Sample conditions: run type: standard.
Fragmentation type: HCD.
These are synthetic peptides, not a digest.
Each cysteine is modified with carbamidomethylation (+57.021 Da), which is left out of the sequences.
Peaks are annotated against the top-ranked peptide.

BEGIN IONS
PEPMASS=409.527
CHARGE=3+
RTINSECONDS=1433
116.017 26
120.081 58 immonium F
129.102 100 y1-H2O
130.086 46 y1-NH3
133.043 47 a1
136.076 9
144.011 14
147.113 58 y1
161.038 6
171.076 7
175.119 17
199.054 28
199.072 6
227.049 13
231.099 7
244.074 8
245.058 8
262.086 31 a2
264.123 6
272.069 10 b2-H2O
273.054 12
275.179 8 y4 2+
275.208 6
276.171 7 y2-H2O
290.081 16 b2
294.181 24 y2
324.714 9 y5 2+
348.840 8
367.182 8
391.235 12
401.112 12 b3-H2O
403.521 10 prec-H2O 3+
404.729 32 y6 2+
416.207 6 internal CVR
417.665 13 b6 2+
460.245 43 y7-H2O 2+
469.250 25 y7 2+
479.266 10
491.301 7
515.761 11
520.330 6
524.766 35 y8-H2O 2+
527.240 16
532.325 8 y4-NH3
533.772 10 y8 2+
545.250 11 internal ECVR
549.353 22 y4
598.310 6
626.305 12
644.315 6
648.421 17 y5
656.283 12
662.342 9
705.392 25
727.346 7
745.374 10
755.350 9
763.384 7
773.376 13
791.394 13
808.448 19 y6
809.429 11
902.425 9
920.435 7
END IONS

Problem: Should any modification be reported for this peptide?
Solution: Negative.

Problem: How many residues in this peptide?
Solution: A total of 9 residues.

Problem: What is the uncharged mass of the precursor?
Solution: Multiplying (m/z − 1.00728) by 3 gives a neutral mass of 1225.559 Da.

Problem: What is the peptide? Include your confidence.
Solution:
1. CEECVRVFK	99%

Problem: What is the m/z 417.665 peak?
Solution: The annotation at m/z 417.665 is b6 2+, which stands for the first 6 residues (CEECVR), charge 2+.

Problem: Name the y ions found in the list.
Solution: y1, y2, y4, y5, y6, y7 and y8.

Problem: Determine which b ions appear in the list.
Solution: b2 and b6.